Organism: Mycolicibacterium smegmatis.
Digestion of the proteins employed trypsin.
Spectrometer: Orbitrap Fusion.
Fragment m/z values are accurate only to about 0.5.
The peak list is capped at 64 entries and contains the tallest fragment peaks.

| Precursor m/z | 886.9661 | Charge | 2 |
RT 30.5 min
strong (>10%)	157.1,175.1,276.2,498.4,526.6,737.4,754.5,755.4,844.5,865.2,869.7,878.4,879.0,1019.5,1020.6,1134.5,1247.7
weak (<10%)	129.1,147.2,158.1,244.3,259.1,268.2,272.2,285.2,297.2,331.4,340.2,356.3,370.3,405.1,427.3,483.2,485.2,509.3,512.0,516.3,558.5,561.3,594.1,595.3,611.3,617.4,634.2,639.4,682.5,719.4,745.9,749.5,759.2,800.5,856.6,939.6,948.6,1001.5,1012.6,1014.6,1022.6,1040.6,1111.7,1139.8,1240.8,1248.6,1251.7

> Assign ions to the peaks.
175.1,y1 +R
276.2,y2 +T
405.1,y3 +E
948.6,y9
1019.5,y10 +A
1134.5,y11 +D
1247.7,y12 +L
285.2,b2 +RQ
356.3,b3 +A
427.3,b4 +A
639.4,b6 +VL
754.5,b7 +D
939.6,b10 +AGG
1040.6,b11 +T
1139.8,b12 +V
1240.8,b13 +T
157.1,y1-H2O
259.1,y2-NH3
516.3,y4-NH3
617.4,y5-NH3
1001.5,y10-H2O
268.2,b2-NH3
509.3,b5-NH3
737.4,b7-NH3
1022.6,b11-H2O
129.1,a1
498.4,a5
611.3,a6
1012.6,a11
1111.7,a12
878.4,parent-H2O^2
755.4,b7 isotope
1020.6,y10 isotope
1248.6,y12 isotope

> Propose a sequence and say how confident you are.
RQAAVLDAGGTVTQETR (0.99)

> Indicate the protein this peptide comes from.
Aspartyl/glutamyl-tRNA(Asn/Gln) amidotransferase subunit B (gatB, A0QUX1), residues 260 to 276.

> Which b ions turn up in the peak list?
b2, b3, b4, b6, b7, b10, b11, b12 and b13.